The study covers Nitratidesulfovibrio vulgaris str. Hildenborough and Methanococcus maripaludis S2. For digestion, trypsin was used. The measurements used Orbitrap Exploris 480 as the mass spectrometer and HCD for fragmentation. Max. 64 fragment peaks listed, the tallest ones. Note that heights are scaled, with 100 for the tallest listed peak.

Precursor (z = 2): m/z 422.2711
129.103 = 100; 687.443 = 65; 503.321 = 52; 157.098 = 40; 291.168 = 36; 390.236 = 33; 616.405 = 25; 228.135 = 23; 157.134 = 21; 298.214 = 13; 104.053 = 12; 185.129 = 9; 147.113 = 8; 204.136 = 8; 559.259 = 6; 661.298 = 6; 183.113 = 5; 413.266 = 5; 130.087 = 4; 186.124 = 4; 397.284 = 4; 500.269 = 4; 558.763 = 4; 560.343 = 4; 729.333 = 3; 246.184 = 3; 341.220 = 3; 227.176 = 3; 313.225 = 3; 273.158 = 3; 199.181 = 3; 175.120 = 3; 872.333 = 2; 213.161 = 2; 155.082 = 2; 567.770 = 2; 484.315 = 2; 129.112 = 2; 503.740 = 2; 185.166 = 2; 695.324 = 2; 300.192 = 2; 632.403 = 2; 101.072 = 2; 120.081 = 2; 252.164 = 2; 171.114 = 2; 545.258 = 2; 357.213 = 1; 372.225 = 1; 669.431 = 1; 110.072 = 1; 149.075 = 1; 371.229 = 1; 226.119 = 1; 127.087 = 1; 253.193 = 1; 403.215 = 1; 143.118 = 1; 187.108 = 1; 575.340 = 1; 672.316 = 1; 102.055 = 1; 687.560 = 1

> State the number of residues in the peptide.
Peptide length = 9 residues.

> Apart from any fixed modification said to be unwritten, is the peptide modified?
None to report.

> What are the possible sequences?
GVAIIVSGK, probability 0.99

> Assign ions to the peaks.
- 147.11: y1
- 204.14: y2
- 291.17: y3
- 390.24: y4
- 503.32: y5
- 252.16: y5(2+)
- 616.41: y6
- 687.44: y7
- 157.10: b2
- 228.14: b3
- 341.22: b4
- 130.09: y1-NH3
- 186.12: y2-H2O
- 187.11: y2-NH3
- 273.16: y3-H2O
- 372.23: y4-H2O
- 300.19: y6-NH3(2+)
- 669.43: y7-H2O
- 129.10: a2
- 313.23: a4
- 413.27: precursor-H2O(2+)
- 143.12: int(VA-CO)
- 157.13: int(AI-CO)
- 171.11: int(VA)
- 185.13: int(AI)
- 185.17: int(IV-CO)
- 199.18: int(II-CO)
- 213.16: int(IV)
- 227.18: int(II)
- 298.21: int(AII)
- 357.21: int(IVSG)
- 397.28: int(VAII)